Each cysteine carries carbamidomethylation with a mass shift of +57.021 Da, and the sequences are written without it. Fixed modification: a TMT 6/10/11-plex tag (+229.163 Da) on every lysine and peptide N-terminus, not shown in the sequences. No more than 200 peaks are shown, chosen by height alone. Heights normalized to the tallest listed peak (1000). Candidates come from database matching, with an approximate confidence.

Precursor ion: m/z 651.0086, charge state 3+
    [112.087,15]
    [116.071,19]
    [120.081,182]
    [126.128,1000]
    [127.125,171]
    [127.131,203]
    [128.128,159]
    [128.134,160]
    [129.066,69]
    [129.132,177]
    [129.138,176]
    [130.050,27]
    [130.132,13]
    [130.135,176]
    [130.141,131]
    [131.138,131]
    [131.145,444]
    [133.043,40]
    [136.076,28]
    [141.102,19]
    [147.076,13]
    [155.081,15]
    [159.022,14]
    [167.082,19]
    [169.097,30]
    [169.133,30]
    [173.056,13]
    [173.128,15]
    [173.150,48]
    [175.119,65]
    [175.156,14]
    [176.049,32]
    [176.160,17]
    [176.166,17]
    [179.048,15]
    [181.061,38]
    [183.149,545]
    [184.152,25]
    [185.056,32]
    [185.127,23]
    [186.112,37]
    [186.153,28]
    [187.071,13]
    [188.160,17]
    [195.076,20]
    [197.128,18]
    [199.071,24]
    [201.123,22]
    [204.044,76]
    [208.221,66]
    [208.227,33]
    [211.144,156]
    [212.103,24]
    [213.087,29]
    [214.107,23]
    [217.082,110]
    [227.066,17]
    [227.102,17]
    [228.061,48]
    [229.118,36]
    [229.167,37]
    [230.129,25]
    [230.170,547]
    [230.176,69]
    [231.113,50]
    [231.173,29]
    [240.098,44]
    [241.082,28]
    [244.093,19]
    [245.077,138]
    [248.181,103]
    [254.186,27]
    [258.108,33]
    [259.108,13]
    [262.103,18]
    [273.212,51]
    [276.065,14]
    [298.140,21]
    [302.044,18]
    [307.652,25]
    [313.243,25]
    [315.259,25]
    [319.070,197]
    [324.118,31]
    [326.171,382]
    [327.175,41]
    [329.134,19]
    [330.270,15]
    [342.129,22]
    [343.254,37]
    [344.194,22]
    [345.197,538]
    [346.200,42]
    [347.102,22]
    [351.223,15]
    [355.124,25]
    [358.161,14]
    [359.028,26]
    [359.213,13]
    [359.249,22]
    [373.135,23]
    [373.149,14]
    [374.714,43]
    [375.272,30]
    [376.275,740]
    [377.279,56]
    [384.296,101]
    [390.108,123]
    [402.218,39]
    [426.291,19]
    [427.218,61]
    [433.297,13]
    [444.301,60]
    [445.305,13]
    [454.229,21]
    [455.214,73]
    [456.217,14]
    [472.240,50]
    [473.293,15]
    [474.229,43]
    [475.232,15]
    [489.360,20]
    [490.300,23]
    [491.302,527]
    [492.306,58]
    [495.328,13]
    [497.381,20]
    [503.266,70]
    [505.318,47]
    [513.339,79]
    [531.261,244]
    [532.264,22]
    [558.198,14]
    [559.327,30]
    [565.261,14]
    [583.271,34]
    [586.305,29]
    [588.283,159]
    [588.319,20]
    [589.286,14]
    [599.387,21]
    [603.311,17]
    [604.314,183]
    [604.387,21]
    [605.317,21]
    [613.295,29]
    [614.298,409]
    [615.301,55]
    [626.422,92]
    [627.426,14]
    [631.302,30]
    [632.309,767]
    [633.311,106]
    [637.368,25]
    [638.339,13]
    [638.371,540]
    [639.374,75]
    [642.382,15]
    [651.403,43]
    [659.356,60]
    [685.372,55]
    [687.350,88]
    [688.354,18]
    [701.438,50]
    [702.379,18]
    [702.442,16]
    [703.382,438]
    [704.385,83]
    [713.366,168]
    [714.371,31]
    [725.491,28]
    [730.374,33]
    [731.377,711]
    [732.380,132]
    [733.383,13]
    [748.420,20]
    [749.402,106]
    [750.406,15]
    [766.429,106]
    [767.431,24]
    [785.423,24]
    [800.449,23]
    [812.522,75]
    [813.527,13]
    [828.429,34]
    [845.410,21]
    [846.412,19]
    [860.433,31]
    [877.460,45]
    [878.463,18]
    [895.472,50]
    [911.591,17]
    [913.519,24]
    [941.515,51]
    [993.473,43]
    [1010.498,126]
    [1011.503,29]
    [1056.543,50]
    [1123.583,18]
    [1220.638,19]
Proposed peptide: N[Deamidated]GETVPIDEQFDK [99%]
Modified residues: deamidation on N1; Calculated mass: 1949.9988 Da; Share of listed intensity explained: 76%; Bond coverage: 12 of 12; From protein: Kinesin-1 heavy chain (KIF5B, P33176); Location: 370-382; Protein's organism: Homo sapiens; Measured neutral mass: 1950.004 Da; Order not shown by the fragments: none
What each peak is: [(120.081, "F immonium"), (126.128, "tag reporter"), (127.125, "tag reporter"), (127.131, "tag reporter"), (128.128, "tag reporter"), (128.134, "tag reporter"), (129.132, "tag reporter"), (129.138, "tag reporter"), (130.132, "tag reporter"), (130.135, "tag reporter"), (130.141, "tag reporter"), (131.138, "tag reporter"), (131.145, "tag reporter"), (169.133, "VP-CO internal"), (173.128, "TV-CO internal"), (183.149, "PI-CO internal"), (184.152, "PI-CO internal M+1"), (187.071, "GE internal"), (197.128, "VP internal"), (201.123, "TV internal"), (211.144, "PI internal"), (217.082, "DE-CO internal"), (227.066, "DE-H2O internal"), (229.118, "ID internal"), (230.170, "intact tag"), (231.173, "intact tag M+1"), (240.098, "EQ-H2O internal"), (245.077, "DE internal"), (258.108, "EQ internal"), (326.171, "PID internal"), (327.175, "PID internal M+1"), (345.197, "b1"), (346.200, "b1 M+1"), (355.124, "DEQ-H2O internal"), (358.161, "IDE internal"), (359.249, "y1-NH3"), (373.135, "DEQ internal"), (374.714, "y4-H2O²⁺"), (376.275, "y1"), (377.279, "y1 M+1"), (402.218, "b2"), (427.218, "ETVP internal"), (455.214, "PIDE internal"), (456.217, "PIDE internal M+1"), (473.293, "y2-H2O"), (491.302, "y2"), (492.306, "y2 M+1"), (503.266, "a3"), (531.261, "b3"), (532.264, "b3 M+1"), (583.271, "PIDEQ internal"), (604.314, "a4"), (605.317, "a4 M+1"), (614.298, "b4-H2O"), (615.301, "b4-H2O M+1"), (632.309, "b4"), (633.311, "b4 M+1"), (638.371, "y3"), (639.374, "y3 M+1"), (703.382, "a5"), (704.385, "a5 M+1"), (713.366, "b5-H2O"), (714.371, "b5-H2O M+1"), (731.377, "b5"), (732.380, "b5 M+1"), (733.383, "b5 M+2"), (748.420, "y4-H2O"), (749.402, "y4-NH3"), (750.406, "y4-NH3 M+1"), (766.429, "y4"), (767.431, "y4 M+1"), (828.429, "b6"), (877.460, "y5-H2O"), (878.463, "y5-H2O M+1"), (895.472, "y5"), (913.519, "a7"), (941.515, "b7"), (993.473, "y6-NH3"), (1010.498, "y6"), (1011.503, "y6 M+1"), (1056.543, "b8"), (1123.583, "y7"), (1220.638, "y8")]

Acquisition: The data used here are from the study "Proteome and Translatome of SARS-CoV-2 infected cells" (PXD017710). The specimen is from Homo sapiens. Recorded for this sample: run type: fraction series; material: cells; fraction: 1. The proteins underwent trypsin digestion. Instrument used: Q Exactive HF. Fragmentation used: HCD.